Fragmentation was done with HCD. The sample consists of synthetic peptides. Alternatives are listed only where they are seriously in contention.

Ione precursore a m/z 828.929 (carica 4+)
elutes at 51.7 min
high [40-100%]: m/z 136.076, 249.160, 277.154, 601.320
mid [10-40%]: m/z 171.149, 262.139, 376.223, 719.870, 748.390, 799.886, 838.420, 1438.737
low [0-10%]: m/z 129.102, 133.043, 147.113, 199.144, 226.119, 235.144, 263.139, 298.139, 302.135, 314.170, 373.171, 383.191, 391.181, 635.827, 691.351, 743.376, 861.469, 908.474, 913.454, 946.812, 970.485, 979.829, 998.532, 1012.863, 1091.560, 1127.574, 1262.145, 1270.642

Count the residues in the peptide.
29 residues in total.

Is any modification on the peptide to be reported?
Yes, it bears carbamidomethylation on C16.

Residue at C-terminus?
Lysine, written K.

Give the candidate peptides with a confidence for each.
LYVVDSINDLNKLNLC(+57.02)PAGSQHLFPLEDK
P(correct): 0.99

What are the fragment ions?
129.10 (y1-H2O), 133.04 (immonium C(cam)), 136.08 (immonium Y), 147.11 (y1), 171.15 (internal-VV-CO), 199.14 (internal-VV), 226.12 (internal-PAG), 235.14 (internal-YV-CO), 249.16 (a2), 262.14 (y2), 263.14 (internal-YV), 277.15 (b2), 302.14 (internal-VDS), 314.17 (internal-VVD), 373.17 (y3-H2O), 376.22 (b3), 391.18 (y3), 601.32 (y5), 635.83 (y11 2+), 719.87 (y13 2+), 748.39 (y6), 799.89 (y14 2+), 861.47 (y7), 908.47 (y24 3+), 913.45 (y16 2+), 946.81 (y25 3+), 979.83 (y26 3+), 998.53 (y8), 1012.86 (y27 3+), 1262.15 (y22 2+), 1270.64 (y11), 1438.74 (y13)

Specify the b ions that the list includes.
b2 and b3.

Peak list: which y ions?
y1, y2, y3, y5, y6, y7, y8, y11, y13, y14, y16, y22, y24, y25, y26 and y27.

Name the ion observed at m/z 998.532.
The peak at m/z 998.532 is assigned to y8, which represents the last 8 residues (HLFPLEDK), charge 1+.